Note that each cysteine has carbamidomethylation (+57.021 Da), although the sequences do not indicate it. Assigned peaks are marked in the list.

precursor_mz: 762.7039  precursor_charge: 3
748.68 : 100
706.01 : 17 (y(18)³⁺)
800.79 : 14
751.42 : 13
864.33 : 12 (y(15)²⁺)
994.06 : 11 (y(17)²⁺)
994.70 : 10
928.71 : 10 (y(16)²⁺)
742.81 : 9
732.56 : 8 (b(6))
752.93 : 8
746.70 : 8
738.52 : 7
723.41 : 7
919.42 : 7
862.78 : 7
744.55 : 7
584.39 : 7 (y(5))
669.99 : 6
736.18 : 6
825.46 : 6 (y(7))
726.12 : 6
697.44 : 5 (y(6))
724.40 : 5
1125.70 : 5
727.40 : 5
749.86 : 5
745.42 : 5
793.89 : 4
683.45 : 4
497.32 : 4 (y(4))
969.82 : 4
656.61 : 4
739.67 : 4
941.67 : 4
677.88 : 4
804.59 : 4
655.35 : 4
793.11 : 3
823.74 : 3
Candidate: K(+43.01)KMEGDLNEMEIQLSHANR (0.20); alternatively KK(+43.01)MEGDLNEMEIQLSHANR (0.10); alternatively (+43.01)-KKMEGDLNEMEIQLSHANR (0.10)
Too few site-determining ions to place the modification firmly.
Measured neutral mass: 2285.090 Da

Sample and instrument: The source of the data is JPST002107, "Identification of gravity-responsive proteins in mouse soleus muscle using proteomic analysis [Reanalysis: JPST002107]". Organism(s): Mus musculus. Protease used: trypsin. The experiment used LTQ Orbitrap Elite as its mass spectrometer. Low-resolution MS/MS; allow 0.5 m/z on fragment masses.